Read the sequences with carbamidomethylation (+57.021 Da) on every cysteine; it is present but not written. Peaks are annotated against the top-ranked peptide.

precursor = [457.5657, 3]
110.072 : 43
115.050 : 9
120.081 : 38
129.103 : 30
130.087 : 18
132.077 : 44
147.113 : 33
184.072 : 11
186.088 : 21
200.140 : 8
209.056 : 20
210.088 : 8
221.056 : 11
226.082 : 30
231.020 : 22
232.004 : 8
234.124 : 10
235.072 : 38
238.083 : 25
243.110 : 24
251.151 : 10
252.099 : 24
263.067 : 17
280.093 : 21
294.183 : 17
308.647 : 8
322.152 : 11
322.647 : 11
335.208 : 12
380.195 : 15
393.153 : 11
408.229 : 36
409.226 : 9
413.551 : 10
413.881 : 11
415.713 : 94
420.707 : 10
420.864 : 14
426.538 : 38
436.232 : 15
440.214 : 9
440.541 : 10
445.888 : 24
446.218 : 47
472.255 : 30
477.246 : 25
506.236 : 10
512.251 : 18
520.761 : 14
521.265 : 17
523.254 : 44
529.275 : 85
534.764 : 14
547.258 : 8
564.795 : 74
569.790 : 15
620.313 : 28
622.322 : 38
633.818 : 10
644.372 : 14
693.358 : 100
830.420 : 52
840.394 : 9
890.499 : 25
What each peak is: 147.113: y1 +K | 294.183: y2 +F | 408.229: y3 +N | 523.254: y4 +D | 622.322: y5 +V | 693.358: y6 +A | 830.420: y7 +H | 415.713: y7++ | 472.255: y8++ +I | 529.275: y9++ +N | 564.795: y10++ +A | 243.110: b2 +NQ | 129.103: y1-H2O | 130.087: y1-NH3 | 520.761: y9-NH3++ | 620.313: y11-NH3++ | 226.082: b2-NH3 | 186.088: AN internal | 251.151: IH internal | 436.232: ANIH internal | 110.072: imm(H) | 120.081: imm(F) | 521.265: y9-NH3++ isotope
Sequence: NQANIHAVDNFK [99%]
Modifications: none | Formula: C59H91N19O19 | Theoretical neutral mass: 1369.6739 Da | Neutral mass: 1369.675 Da

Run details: Taxonomy: Homo sapiens. enzyme=trypsin. Fragmentation mode: HCD.